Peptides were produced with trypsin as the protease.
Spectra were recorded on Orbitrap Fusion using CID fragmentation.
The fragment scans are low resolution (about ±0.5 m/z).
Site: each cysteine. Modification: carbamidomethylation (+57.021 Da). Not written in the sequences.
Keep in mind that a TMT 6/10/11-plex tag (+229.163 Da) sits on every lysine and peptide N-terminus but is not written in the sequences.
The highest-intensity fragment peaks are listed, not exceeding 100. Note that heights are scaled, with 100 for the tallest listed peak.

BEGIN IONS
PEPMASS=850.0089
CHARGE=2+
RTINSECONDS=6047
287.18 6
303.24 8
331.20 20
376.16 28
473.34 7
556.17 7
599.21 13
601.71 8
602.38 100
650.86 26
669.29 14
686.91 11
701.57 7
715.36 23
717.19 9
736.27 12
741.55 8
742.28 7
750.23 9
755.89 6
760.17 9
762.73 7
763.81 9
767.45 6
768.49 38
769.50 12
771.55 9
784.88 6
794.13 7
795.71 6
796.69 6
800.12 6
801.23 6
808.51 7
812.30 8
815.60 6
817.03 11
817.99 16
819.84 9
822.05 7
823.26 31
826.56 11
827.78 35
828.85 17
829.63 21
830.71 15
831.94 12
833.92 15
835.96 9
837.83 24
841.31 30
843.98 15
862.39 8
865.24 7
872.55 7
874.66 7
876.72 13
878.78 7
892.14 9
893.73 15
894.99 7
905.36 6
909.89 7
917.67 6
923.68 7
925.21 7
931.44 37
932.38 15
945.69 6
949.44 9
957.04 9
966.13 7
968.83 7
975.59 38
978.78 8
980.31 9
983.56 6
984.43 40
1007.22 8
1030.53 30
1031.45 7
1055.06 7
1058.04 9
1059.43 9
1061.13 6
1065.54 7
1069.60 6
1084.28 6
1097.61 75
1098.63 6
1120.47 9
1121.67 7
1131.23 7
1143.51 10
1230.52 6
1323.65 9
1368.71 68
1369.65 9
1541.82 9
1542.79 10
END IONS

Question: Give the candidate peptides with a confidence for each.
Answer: TPQLVSEIPEK 0.99

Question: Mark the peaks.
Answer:
376.16,y1
602.38,y3
715.36,y4
931.44,y6
1030.53,y7
1143.51,y8
1368.71,y10
331.20,b1
556.17,b3
669.29,b4
768.49,b5
984.43,b7
1097.61,b8
1323.65,b10
303.24,a1
1069.60,a8
769.50,b5 isotope
932.38,y6 isotope
1031.45,y7 isotope
1098.63,b8 isotope
1369.65,y10 isotope

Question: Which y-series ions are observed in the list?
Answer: y1, y3, y4, y6, y7, y8 and y10.